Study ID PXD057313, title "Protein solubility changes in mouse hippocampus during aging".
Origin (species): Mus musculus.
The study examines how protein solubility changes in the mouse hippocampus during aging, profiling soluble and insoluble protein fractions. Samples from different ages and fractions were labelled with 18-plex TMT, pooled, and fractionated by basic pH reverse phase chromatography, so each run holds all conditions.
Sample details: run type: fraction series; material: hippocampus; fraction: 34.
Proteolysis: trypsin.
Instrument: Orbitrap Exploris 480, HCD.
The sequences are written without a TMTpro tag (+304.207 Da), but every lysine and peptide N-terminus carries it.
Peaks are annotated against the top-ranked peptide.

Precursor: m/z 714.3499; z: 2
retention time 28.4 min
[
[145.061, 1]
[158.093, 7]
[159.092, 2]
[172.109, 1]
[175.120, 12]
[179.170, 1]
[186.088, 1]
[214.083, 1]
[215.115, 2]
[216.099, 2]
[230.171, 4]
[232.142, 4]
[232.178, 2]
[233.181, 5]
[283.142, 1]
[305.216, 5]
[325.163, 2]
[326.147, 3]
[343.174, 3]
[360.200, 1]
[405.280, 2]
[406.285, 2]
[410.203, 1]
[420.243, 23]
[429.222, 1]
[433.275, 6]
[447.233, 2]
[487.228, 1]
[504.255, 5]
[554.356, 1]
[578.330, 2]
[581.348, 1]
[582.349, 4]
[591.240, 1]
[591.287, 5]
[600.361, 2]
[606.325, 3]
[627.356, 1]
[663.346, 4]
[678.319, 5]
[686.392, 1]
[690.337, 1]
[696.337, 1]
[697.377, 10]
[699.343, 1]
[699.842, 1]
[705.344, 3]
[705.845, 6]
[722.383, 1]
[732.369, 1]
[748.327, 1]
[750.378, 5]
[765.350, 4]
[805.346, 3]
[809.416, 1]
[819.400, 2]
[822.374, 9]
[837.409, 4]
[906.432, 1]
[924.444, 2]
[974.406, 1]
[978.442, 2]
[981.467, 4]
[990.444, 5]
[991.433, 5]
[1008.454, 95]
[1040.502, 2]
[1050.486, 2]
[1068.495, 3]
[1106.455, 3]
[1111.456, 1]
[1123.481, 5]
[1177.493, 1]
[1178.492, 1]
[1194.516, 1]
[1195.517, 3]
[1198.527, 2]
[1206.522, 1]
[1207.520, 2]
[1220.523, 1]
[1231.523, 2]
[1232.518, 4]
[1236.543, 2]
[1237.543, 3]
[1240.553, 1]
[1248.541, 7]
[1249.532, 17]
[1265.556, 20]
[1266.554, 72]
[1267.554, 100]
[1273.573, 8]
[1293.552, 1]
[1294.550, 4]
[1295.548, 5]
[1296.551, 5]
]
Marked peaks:
- y1, 175.120
- y2, 232.142
- y3, 360.200
- y4, 447.233
- y5, 504.255
- y6, 591.287
- y7, 678.319
- y8, 765.350
- y9, 822.374
- y10, 1008.454
- b1, 420.243
- b2, 606.325
- b3, 663.346
- b4, 750.378
- b5, 837.409
- b6, 924.444
- b7, 981.467
- b8, 1068.495
- y1-NH3, 158.093
- y2-NH3, 215.115
- y3-NH3, 343.174
- y4-H2O, 429.222
- y5-NH3, 487.228
- y8-NH3, 748.327
- y9-NH3, 805.346
- y10-H2O, 990.444
- y10-NH3, 991.433
- b4-H2O, 732.369
- b5-H2O, 819.400
- b6-H2O, 906.432
- b8-H2O, 1050.486
- b10-NH3, 1236.543
- a2, 578.330
- a4, 722.383
- a5, 809.416
- a8, 1040.502
- parent-H2O++, 705.344
- int. GS, 145.061
- int. QG, 186.088
- int. SQ, 216.099
- imm(W), 159.092
- whole tag, 305.216
- b10-NH3 isotope, 1237.543
Best hit: DWGSSSGSQGR
Probability: 99%
Chemical formula: C52[13C]7H91N17[15N]2O22
Theoretical neutral mass: 1426.6762 Da
Bond coverage: 10 of 10
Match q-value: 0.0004
Neutral mass: 1426.685 Da
Order not shown by the fragments: none